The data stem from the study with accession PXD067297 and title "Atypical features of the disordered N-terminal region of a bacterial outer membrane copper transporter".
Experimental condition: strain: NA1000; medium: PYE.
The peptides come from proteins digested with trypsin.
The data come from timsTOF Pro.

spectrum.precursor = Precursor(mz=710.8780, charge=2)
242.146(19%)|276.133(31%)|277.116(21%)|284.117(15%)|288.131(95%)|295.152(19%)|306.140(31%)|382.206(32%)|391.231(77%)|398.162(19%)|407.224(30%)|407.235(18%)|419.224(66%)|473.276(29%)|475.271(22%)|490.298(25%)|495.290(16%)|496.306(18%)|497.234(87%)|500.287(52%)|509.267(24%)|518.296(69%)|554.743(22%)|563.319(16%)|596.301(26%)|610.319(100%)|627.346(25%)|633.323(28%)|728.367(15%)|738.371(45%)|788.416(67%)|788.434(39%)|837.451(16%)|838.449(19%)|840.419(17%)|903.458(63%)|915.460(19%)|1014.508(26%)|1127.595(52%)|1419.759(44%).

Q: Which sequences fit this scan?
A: GTFLVDPQGVIQF, 99%

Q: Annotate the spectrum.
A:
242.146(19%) unassigned|276.133(31%) y2-18|277.116(21%) y2-17|284.117(15%) unassigned|288.131(95%) b3-18|295.152(19%) unassigned|306.140(31%) b3|382.206(32%) PQGV internal|391.231(77%) a4|398.162(19%) unassigned|407.224(30%) y3|407.235(18%) unassigned|419.224(66%) b4|473.276(29%) unassigned|475.271(22%) unassigned|490.298(25%) a5|495.290(16%) PQGVI internal|496.306(18%) unassigned|497.234(87%) unassigned|500.287(52%) b5-18|509.267(24%) unassigned|518.296(69%) b5|554.743(22%) unassigned|563.319(16%) y5|596.301(26%) unassigned|610.319(100%) unassigned|627.346(25%) unassigned|633.323(28%) b6|728.367(15%) unassigned|738.371(45%) unassigned|788.416(67%) unassigned|788.434(39%) y7|837.451(16%) unassigned|838.449(19%) unassigned|840.419(17%) b8-18|903.458(63%) y8|915.460(19%) b9|1014.508(26%) b10|1127.595(52%) b11|1419.759(44%) unassigned.

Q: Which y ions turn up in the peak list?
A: y3, y5, y7 and y8.

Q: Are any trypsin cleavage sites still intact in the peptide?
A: No.